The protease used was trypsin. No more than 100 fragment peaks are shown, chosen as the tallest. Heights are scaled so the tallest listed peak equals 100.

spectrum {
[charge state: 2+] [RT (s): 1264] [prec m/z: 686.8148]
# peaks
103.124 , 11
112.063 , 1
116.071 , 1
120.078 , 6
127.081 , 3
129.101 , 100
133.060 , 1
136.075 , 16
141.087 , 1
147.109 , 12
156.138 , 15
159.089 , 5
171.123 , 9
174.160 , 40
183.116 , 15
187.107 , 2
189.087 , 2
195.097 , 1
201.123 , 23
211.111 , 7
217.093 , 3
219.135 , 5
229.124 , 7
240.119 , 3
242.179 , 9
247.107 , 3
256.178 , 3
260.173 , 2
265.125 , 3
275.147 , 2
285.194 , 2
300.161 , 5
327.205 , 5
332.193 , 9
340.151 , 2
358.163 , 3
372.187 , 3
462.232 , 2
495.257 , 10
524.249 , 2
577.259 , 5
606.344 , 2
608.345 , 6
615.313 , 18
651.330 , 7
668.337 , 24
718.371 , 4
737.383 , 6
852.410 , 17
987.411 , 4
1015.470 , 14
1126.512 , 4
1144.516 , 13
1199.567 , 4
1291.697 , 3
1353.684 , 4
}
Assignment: EVEYDELYGQK
Estimated confidence: 0.99
Modifications: none
Monoisotopic mass: 1371.6194 Da
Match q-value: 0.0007
Stretches of unproven order: E1-V2, G9-K11
Interpreted peaks: 332.193 -> y_3, 495.257 -> y_4, 608.345 -> y_5, 737.383 -> y_6, 852.410 -> y_7, 1015.470 -> y_8, 1144.516 -> y_9, 358.163 -> b_3, 129.101 -> y_1-H2O, 1126.512 -> y_9-H2O, 340.151 -> b_3-H2O, 201.123 -> a_2, 462.232 -> int. LYGQ, 136.075 -> imm. Y